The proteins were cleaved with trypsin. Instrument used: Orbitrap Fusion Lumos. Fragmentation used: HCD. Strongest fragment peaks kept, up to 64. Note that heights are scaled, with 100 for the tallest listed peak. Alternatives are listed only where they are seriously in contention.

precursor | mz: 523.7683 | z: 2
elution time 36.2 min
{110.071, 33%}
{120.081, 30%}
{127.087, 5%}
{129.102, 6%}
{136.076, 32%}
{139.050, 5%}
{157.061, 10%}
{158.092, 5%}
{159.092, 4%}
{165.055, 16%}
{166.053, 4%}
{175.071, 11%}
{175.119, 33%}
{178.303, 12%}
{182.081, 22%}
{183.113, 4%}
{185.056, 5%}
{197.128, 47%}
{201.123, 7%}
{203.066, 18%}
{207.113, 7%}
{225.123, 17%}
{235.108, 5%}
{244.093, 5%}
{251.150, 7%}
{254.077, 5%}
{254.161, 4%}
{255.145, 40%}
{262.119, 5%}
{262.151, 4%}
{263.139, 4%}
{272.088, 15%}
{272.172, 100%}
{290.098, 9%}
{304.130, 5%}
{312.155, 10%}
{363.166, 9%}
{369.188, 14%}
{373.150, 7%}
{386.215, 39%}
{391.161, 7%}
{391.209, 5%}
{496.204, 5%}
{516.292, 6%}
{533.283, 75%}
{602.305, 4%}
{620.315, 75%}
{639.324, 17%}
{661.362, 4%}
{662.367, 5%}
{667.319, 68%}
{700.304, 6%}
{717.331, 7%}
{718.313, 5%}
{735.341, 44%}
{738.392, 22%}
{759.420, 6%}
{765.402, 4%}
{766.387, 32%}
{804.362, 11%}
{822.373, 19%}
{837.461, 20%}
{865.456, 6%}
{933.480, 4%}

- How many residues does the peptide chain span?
  8 residues in total.

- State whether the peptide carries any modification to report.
  Nope.

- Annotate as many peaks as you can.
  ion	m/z
y(1) +Y	182.081
b(2) +AY	235.108
b(3) +R	391.209
b(5) +FE	667.319
b(6) +V	766.387
b(7) +V	865.456
y(2)-H2O	263.139
a(2)	207.113
a(5)	639.324
a(6)	738.392
a(7)	837.461
imm. F	120.081
imm. Y	136.076

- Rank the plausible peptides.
  - AYRFEVVY | 0.95

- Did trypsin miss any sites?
  1 found, after R3.

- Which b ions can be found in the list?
  b2, b3, b5, b6 and b7.

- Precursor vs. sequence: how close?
  The error is -1.2 ppm, given a calculated m/z of 523.7689.